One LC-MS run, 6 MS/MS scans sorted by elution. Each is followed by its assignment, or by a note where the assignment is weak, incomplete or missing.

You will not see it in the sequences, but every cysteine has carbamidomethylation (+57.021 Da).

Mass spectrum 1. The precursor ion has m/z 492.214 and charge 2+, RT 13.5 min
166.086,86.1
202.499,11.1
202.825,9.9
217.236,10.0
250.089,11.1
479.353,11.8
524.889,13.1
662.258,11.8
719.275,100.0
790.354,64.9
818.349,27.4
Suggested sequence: ERCSEGVF [leaning, 80%]
Neutral mass: 982.413 Da
Peak identities:
  166.086 y1
  662.258 b5
  719.275 b6
  790.354 a7
  818.349 b7

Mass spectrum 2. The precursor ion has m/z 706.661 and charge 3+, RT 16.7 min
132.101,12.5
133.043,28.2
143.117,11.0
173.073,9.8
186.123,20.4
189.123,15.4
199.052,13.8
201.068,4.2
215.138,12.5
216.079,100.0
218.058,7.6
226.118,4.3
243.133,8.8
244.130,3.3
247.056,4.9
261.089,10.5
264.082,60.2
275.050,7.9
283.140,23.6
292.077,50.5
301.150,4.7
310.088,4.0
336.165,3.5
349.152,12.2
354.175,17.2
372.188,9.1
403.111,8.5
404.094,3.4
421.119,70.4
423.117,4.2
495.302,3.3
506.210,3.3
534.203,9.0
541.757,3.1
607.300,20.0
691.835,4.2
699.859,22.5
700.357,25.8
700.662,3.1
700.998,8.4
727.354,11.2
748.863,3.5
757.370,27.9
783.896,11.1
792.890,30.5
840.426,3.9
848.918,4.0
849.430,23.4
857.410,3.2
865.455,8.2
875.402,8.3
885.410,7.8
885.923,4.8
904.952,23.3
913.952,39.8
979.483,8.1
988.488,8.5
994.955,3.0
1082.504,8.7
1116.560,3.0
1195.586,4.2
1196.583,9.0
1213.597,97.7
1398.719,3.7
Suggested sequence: CMELAN(deam)GKPQIRSGPECGL [confident, 99%]
Theoretical neutral mass: 2116.9704 Da
Protein match: ADAMTS-like protein 2 (Adamtsl2, Q7TSK7)
Protein positions: 827-845
Neutral mass: 2116.961 Da
Peak identities:
  132.101 y1
  133.043 a1
  186.123 internal-GK
  189.123 y2
  215.138 internal-EL-CO
  218.058 internal-CG
  226.118 internal-PQ
  243.133 internal-EL
  261.089 internal-ME
  264.082 a2
  292.077 b2
  301.150 internal-N(deam)GK
  349.152 y3
  372.188 internal-AN(deam)GK
  403.111 b3-H2O
  421.119 b3
  495.302 internal-PQIR
  506.210 a4
  534.203 b4
  607.300 y11(2+)
  691.835 b12-NH3(2+)
  699.859 y13(2+)
  700.357 y13(2+) M+1
  700.662 precursor-H2O(3+)
  748.863 y14-NH3(2+)
  757.370 y14(2+)
  792.890 y15(2+)
  840.426 y16-H2O(2+)
  849.430 y16(2+)
  875.402 y8
  885.410 b16(2+)
  904.952 y17-H2O(2+)
  913.952 y17(2+)
  979.483 y18(2+)
  988.488 y9
  1195.586 y11-H2O
  1213.597 y11
  1398.719 y13

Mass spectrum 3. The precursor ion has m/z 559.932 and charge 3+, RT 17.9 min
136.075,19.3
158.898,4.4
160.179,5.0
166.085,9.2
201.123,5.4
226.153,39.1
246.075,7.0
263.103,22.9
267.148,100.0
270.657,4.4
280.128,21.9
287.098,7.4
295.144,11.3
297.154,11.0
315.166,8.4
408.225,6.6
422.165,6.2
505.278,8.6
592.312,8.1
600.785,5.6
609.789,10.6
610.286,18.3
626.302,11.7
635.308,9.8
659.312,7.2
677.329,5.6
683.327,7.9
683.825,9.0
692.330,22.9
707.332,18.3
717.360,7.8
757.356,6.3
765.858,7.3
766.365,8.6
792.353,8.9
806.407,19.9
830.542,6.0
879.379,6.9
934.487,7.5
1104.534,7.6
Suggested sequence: FFNGN(deam)YKVDSPKNF [tentative, 60%]; FFN(deam)GNYKVDSPKNF [doubtful, 35%]
Protein match: ADAMTS-like protein 2 (Adamtsl2, Q7TSK7)
Protein positions: 264-277
Neutral mass: 1676.774 Da
Peak identities (best match):
  136.075 Imm-Y
  166.085 y1
  226.153 internal-PK
  263.103 y2-NH3
  267.148 a2
  280.128 y2
  287.098 internal-NGN(deam)
  295.144 b2
  408.225 y3
  505.278 y4
  592.312 y5
  626.302 y11-H2O(2+)
  635.308 y11(2+)
  683.327 y12-H2O(2+)
  683.825 y12-NH3(2+)
  692.330 y12(2+)
  707.332 y6
  757.356 y13-NH3(2+)
  765.858 y13(2+)
  766.365 y13(2+) M+1
  806.407 y7
  934.487 y8

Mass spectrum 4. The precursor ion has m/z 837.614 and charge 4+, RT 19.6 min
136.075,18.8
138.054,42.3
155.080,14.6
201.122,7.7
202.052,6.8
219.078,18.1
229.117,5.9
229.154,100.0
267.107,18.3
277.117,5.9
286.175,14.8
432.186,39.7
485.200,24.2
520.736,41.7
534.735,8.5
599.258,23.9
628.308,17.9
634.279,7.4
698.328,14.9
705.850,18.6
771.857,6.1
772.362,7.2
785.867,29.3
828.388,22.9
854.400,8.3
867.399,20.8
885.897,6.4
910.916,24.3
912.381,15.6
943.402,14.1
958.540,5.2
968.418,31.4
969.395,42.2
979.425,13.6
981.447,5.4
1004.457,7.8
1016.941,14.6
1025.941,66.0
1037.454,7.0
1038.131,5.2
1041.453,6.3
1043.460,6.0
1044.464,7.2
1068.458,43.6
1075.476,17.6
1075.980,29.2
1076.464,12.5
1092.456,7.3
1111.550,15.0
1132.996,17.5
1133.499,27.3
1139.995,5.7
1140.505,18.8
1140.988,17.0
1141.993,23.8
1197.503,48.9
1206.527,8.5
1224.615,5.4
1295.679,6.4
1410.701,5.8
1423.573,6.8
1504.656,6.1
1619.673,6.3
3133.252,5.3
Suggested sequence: AM(ox)CVRYDGVEVDDSYCDALTRPEPVHEF via the M+1 peak [confident, 99%]
Theoretical neutral mass: 3345.4377 Da
Protein match: ADAMTS-like protein 2 (Adamtsl2, Q7TSK7)
Protein positions: 595-622
Neutral mass: 3346.427 Da (M+1 peak)
Peak identities:
  136.075 Imm-Y
  155.080 b2-CH4SO
  201.122 internal-VE-CO
  219.078 b2
  229.117 internal-VE
  267.107 internal-HE
  277.117 y2-H2O
  286.175 internal-ALT
  432.186 y3
  485.200 b8(2+)
  534.735 b9(2+)
  599.258 b10(2+)
  628.308 y5
  634.279 b5
  705.850 y12(2+)
  785.867 y13(2+)
  854.400 y7
  867.399 y14(2+)
  910.916 y15(2+)
  912.381 b7
  968.418 y16(2+)
  969.395 b8
  1004.457 b9-CH4SO
  1016.941 y17-H2O(2+)
  1025.941 y17(2+)
  1043.460 y26(3+)
  1068.458 b9
  1075.476 y18(2+)
  1075.980 y18(2+) M+1
  1111.550 y9
  1133.499 b10-CH4SO
  1139.995 y19(2+)
  1140.505 y19(2+) M+1
  1197.503 b10
  1295.679 y11
  1410.701 y12

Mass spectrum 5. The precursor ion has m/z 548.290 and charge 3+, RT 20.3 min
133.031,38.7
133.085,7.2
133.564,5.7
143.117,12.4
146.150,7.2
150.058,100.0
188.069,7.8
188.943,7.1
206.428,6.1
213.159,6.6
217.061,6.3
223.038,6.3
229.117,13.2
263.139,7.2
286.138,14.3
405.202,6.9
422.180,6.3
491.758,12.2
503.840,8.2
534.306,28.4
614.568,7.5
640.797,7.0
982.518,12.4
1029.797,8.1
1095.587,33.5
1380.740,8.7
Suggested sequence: AKVIHDNFGIVEGLM [fairly confident, 90%]
Theoretical neutral mass: 1641.8549 Da
Neutral mass: 1641.848 Da
Peak identities:
  150.058 y1
  213.159 internal-VI
  229.117 internal-VE
  263.139 y2
  286.138 internal-VEG
  491.758 b9(2+)
  982.518 b9
  1095.587 b10
  1380.740 b13

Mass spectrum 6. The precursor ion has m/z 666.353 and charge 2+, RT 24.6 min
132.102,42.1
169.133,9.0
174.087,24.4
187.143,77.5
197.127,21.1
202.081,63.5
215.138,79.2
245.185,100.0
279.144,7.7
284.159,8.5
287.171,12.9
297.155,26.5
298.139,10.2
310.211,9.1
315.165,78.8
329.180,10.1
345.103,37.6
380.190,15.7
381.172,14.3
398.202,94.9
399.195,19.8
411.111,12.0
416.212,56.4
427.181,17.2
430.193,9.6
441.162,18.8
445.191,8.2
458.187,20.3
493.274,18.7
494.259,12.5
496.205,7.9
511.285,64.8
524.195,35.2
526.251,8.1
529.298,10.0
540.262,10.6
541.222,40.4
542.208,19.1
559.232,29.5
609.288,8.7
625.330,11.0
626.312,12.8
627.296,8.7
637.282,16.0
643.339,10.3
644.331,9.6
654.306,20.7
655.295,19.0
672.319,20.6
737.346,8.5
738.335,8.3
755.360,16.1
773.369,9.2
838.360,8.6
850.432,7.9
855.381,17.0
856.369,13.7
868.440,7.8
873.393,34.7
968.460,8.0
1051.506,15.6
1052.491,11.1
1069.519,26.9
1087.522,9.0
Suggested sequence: NSLTINN(deam)DITLL [leaning, 70%]; NSLTIN(deam)NDITLL [doubtful, 25%]
Protein match: Chymotrypsinogen A (P00766)
Protein positions: 95-106
Neutral mass: 1330.691 Da
Peak identities (best match):
  132.102 y1
  174.087 a2
  187.143 internal-LT-CO
  197.127 internal-LT-H2O
  202.081 b2
  215.138 internal-LT
  245.185 y2
  287.171 a3
  297.155 b3-H2O
  298.139 b3-NH3
  315.165 b3
  329.180 internal-TIN
  345.103 internal-NN(deam)D
  398.202 b4-H2O
  416.212 b4
  445.191 internal-N(deam)DIT
  458.187 internal-INN(deam)D
  511.285 b5-H2O
  529.298 b5
  625.330 b6-H2O
  626.312 b6-NH3
  643.339 b6
  855.381 b8-H2O
  856.369 b8-NH3
  873.393 b8
  968.460 b9-H2O
  1069.519 b10-H2O
  1087.522 b10

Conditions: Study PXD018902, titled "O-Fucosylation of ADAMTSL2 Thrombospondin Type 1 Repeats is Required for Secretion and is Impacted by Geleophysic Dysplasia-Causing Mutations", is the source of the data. Species sampled: Mus musculus. Enzyme used for proteolysis: chymotrypsin. The spectra come from Q Exactive, and fragmentation was by HCD.